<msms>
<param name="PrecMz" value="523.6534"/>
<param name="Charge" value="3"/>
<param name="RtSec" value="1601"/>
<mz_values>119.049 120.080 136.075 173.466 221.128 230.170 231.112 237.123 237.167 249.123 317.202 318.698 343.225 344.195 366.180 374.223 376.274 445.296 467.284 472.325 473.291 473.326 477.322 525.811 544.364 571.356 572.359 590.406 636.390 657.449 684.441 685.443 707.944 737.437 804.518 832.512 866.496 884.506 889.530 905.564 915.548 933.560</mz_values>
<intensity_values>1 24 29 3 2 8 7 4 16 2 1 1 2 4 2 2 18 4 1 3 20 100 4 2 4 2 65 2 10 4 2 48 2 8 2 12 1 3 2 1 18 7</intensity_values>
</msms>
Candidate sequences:
1) [+229.1629]-SGVVIFTYPK[+229.1629] (confidence 0.99)
PTMs: a TMT 6/10/11-plex tag on the N-terminus and a TMT 6/10/11-plex tag on K10
Chemical formula: C70[13C]8H123N13[15N]2O18
Calculated monoisotopic mass: 1567.9380 Da
Intensity explained: 92%
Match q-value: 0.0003
Source protein: thioredoxin-dependent peroxiredoxin (CTHT_0063520, G0SEF1)
Protein's organism: Chaetomium thermophilum
Precursor neutral mass: 1567.938 Da
Peak labels: imm F at 120.080; imm Y at 136.075; internal-FT-CO at 221.128; whole tag at 230.170; internal-FT-H2O at 231.112; y2++ at 237.167; internal-FT at 249.123; b1 at 317.202; y3++ at 318.698; b2 at 374.223; y1 at 376.274; a3 at 445.296; b3 at 473.291; y2 at 473.326; a4 at 544.364; b4 at 572.359; y3 at 636.390; a5 at 657.449; b5 at 685.443; y4 at 737.437; a6 at 804.518; b6 at 832.512; y5-H2O at 866.496; y5 at 884.506; a7 at 905.564; b7-H2O at 915.548; b7 at 933.560

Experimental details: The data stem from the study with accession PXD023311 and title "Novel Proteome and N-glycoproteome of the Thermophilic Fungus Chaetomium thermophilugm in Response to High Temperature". Sample species: Thermochaetoides thermophila. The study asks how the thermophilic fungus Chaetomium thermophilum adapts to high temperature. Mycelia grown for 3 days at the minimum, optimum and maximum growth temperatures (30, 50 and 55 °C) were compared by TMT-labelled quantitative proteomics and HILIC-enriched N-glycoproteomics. Experimental condition: strain: CGMCC 3.17990; material: mycelium; medium: CCM medium; time: 3 days growth; temperature: 30, 50 and 55 °C mixed in one TMT set; fraction: 11. Digestion protease: trypsin. Spectra were recorded on Q Exactive Plus using HCD fragmentation.